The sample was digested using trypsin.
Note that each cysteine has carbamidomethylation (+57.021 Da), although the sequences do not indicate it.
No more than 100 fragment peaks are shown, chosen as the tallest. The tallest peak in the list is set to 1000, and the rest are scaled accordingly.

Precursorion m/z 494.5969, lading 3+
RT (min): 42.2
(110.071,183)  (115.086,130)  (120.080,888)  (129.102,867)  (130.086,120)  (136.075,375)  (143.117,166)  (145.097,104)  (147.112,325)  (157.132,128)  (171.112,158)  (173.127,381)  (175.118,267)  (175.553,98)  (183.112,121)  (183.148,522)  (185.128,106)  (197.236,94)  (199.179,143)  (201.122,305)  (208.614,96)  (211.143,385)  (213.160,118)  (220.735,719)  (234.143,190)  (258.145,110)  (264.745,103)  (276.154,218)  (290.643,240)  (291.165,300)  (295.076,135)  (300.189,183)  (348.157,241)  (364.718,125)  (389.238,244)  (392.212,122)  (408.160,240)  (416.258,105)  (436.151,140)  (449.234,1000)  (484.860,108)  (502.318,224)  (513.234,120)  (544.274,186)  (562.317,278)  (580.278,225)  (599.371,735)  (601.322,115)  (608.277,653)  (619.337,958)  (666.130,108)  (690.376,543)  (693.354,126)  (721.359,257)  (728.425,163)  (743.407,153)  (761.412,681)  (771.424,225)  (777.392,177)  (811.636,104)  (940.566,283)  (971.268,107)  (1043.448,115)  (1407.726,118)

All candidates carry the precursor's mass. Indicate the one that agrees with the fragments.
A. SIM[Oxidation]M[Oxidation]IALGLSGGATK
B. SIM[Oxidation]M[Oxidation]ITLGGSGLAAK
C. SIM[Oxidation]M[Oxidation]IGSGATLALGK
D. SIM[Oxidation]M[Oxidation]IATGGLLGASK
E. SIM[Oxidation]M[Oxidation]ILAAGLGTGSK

E - SIM[Oxidation]M[Oxidation]ILAAGLGTGSK.

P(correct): 0.99
Explained peaks: y1-H2O at 129.10, y1-NH3 at 130.09, y1 at 147.11, a2 at 173.13, b2-H2O at 183.11, b2 at 201.12, y2 at 234.14, y3 at 291.17, b3 at 348.16, y4 at 392.21, int(IM[Oxidation]M[Oxidation]) at 408.16, y5 at 449.23, b5-CH4SO at 544.27, y6 at 562.32, a5 at 580.28, y7-H2O at 601.32, b5 at 608.28, y7 at 619.34, y8 at 690.38, b6 at 721.36, y9-H2O at 743.41, y9 at 761.41